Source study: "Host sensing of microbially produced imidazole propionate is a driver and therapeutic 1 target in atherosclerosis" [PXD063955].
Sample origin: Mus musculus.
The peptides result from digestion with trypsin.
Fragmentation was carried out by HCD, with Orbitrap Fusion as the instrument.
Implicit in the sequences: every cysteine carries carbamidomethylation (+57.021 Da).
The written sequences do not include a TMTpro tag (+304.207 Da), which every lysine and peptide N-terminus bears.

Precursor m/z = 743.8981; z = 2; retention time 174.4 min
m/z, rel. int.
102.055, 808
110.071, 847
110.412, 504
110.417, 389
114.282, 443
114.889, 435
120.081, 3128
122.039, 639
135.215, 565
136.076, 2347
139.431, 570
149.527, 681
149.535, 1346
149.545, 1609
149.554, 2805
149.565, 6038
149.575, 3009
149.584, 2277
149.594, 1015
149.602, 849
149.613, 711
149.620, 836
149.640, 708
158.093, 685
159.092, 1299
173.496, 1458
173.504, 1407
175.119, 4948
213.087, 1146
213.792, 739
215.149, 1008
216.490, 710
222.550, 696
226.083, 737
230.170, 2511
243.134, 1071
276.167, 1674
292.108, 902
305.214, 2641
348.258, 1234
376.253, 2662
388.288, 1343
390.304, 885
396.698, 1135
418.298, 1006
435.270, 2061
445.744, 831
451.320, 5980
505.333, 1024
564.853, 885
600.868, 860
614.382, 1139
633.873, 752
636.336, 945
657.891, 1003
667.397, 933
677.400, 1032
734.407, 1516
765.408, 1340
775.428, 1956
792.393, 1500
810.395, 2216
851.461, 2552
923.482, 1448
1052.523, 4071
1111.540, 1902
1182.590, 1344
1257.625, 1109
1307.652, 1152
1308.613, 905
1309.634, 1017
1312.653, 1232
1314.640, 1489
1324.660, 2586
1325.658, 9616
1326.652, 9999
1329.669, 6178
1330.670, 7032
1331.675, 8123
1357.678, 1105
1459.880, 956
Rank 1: AMESSLEFLR 0.99
PTMs: only the fixed ones
Share of listed intensity explained: 22%
Backbone bonds with an ion: 6 of 9
Protein: Retinoid-inducible serine carboxypeptidase (Scpep1, Q920A5)
Protein positions: 281-290
Organism: Mus musculus
Fragment annotation: imm. E at 102.055, imm. F at 120.081, y1-NH3 at 158.093, y1 at 175.119, tag ion at 305.214, a1 at 348.258, b1 at 376.253, y3 at 435.270, b3 at 636.336, y5 at 677.400, b5-H2O at 792.393, b5 at 810.395, y7 at 851.461, b6 at 923.482, b7 at 1052.523, y9 at 1111.540